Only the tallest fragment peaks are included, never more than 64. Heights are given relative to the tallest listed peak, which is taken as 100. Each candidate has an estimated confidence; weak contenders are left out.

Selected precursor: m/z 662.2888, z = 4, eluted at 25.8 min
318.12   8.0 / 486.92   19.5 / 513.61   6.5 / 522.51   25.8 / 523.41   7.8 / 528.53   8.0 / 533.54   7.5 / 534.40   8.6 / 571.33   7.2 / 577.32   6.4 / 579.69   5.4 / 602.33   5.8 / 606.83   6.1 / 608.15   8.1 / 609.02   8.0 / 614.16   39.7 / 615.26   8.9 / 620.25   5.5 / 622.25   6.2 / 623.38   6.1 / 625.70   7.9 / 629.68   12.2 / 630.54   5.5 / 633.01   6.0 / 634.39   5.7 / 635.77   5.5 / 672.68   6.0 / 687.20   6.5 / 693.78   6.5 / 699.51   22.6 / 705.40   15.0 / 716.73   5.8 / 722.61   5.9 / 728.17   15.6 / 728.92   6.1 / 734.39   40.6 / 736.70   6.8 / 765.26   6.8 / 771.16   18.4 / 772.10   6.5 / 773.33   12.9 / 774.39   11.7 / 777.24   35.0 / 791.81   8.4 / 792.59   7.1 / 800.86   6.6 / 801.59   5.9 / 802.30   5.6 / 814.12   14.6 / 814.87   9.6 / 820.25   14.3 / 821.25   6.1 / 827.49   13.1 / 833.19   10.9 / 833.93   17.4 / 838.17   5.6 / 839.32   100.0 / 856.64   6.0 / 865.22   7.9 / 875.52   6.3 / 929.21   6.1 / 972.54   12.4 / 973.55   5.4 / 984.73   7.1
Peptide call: MGEESQQQQEQKGDAPTC[+57.0215]GIC[+57.0215]HK
Match probability: 99%
Monoisotopic mass: 2645.1268 Da; Mass error: -0.3 ppm; Observed mass: 2645.126 Da; Order not fixed by the main ion series: Q8-K12, G13-D14, T17-C18, G19-K23
Peaks accounted for:
318.12 b3
486.92 y8^2
522.51 y9^2
534.40 b5 or y14^3
608.15 y11^2
614.16 y5
615.26 y5+i
705.40 y18^3
734.39 y19^3
773.33 b7-NH3
777.24 y20^3
820.25 y21^3
839.32 y22^3
875.52 y7
929.21 y16^2
972.54 y8
973.55 y8+i

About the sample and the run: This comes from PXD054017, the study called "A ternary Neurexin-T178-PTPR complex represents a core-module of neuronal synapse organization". The study's record names Mus musculus and Rattus norvegicus. Sample conditions: material: brain membrane fraction; genotype: NRX3 knockout; treatment: affinity purification with anti-NRX3; method: Orbitrap Elite, CID top10. The protein sample was treated with trypsin for digestion. The fragmentation method was CID. Fragment m/z values are accurate only to about 0.5.